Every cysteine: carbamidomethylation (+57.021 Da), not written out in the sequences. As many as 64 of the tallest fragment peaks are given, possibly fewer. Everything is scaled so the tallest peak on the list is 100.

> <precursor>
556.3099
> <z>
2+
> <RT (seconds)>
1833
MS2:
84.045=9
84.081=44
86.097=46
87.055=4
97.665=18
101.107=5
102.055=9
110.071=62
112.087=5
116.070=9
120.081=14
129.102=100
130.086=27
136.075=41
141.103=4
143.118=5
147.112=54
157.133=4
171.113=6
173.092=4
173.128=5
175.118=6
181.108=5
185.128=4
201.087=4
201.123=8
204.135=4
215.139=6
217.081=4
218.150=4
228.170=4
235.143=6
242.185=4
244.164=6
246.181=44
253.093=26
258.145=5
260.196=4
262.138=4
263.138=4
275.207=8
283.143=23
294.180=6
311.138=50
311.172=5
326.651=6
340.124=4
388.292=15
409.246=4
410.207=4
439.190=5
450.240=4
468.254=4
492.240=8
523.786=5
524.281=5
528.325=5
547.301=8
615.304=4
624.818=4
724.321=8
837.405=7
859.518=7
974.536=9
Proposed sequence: HDSVLGN(deam)LKK
Posterior probability: 95%
Mods: deamidation on N7
Chemical formula: C48H82N14O16
Error: +1.7 ppm
Backbone bonds with an ion: 7 of 9
Observed mass: 1110.605 Da
Assigned peaks:
147.11: y1+
275.21: y2+
388.29: y3+
859.52: y8+
974.54: y9+
253.09: b2+
340.12: b3+
439.19: b4+
724.32: b7+
837.41: b8+
129.10: y1-H2O+
130.09: y1-NH3+
410.21: b8-H2O++
547.30: precursor-H2O++
84.08: imm(K-NH3)
86.10: imm(L/I)
101.11: imm(K)
110.07: imm(H)

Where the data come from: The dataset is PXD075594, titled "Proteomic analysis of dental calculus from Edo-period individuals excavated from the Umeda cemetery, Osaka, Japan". Sample details: organism: Homo sapiens; material: dental calculus (archaeological). Digest: trypsin. Measured on Q Exactive Plus (HCD).